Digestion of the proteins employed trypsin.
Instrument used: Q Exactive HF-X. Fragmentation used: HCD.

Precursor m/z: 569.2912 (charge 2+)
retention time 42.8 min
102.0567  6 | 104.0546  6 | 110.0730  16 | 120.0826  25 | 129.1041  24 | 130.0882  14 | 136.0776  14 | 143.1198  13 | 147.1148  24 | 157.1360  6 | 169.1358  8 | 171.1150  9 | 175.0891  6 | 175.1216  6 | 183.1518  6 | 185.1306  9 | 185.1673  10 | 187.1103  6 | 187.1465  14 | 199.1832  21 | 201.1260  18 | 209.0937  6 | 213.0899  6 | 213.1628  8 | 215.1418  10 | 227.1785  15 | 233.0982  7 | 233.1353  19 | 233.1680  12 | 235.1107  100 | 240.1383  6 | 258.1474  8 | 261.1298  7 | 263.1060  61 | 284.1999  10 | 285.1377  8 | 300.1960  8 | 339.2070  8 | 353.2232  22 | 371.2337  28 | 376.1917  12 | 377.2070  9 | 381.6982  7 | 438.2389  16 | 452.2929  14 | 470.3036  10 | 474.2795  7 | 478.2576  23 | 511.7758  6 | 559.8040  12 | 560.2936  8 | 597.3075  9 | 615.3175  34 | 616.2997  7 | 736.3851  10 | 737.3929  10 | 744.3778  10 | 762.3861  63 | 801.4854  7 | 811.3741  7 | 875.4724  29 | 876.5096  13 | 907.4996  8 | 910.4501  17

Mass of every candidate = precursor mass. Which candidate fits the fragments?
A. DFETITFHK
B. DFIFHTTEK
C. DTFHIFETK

Option B.

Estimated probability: 0.99
Peaks accounted for: 102.0567 (immonium E), 110.0730 (immonium H), 120.0826 (immonium F), 129.1041 (y1-H2O), 130.0882 (y1-NH3), 147.1148 (y1), 235.1107 (a2), 258.1474 (y2-H2O), 263.1060 (b2), 285.1377 (internal FH), 376.1917 (b3), 377.2070 (y3), 381.6982 (y6++), 438.2389 (y7++), 478.2576 (y4), 511.7758 (y8++), 597.3075 (y5-H2O), 615.3175 (y5), 744.3778 (y6-H2O), 762.3861 (y6), 875.4724 (y7)